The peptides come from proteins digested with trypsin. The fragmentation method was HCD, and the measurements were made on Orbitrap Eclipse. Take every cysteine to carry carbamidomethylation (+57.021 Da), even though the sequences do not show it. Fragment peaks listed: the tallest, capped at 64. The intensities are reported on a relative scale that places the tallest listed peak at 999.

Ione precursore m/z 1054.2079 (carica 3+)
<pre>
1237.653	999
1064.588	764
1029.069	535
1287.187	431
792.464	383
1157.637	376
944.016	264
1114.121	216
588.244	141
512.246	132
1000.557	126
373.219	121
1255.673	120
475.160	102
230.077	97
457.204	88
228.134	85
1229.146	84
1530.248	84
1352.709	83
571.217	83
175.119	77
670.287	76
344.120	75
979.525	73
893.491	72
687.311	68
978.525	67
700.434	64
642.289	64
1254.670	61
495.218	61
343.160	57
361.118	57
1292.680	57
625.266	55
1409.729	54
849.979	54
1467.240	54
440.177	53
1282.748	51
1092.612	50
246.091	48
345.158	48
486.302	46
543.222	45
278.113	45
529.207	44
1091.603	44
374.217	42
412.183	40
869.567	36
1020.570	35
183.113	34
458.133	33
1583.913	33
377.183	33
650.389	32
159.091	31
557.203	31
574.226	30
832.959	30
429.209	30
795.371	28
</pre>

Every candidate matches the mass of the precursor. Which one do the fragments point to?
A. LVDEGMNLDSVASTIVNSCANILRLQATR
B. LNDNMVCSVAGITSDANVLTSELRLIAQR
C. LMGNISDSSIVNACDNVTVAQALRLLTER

Option B: LNDNMVCSVAGITSDANVLTSELRLIAQR. Count of matched b and y ions: 2 for A, 24 for B and 5 for C.

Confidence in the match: 0.99
Labelled peaks: 175.12 y1, 374.22 y3, 869.57 y7, 650.39 y11^2, 1583.91 y14, 792.46 y14^2, 849.98 y15^2, 893.49 y16^2, 944.02 y17^2, 1000.56 y18^2, 1029.07 y19^2, 1064.59 y20^2, 1114.12 y21^2, 1157.64 y22^2, 1237.65 y23^2, 1287.19 y24^2, 1352.71 y25^2, 1409.73 y26^2, 1467.24 y27^2, 228.13 b2, 343.16 b3, 457.20 b4, 588.24 b5, 687.31 b6, 1282.75 y11-NH3, 1229.15 y23-NH3^2, 440.18 b4-NH3, 571.22 b5-NH3, 670.29 b6-NH3, 429.21 a4, 230.08 ND internal, 246.09 NM internal, 344.12 NDN internal, 345.16 NMV internal, 361.12 DNM internal, 475.16 NDNM internal